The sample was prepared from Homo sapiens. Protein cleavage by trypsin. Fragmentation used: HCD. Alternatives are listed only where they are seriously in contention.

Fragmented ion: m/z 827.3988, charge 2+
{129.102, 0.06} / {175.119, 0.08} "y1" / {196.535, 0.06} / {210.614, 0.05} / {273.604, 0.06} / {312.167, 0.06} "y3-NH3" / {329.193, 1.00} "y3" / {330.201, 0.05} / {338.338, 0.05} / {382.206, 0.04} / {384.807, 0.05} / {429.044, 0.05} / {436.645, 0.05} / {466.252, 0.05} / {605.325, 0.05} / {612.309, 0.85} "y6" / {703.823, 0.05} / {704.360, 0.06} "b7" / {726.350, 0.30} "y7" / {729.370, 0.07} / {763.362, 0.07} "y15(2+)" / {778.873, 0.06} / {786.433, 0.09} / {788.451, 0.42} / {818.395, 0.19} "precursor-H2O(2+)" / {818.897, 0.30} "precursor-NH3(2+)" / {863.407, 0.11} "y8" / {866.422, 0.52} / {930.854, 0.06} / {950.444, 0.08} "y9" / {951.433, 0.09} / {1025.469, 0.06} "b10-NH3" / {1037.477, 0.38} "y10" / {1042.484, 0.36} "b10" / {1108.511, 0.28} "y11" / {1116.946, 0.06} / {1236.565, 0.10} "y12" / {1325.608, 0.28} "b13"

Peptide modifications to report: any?
Nope.

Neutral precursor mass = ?
A neutral mass of 1652.783 Da follows from (m/z − 1.00728) × 2.

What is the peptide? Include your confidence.
KSTTQASSHNPGEPGR [0.99]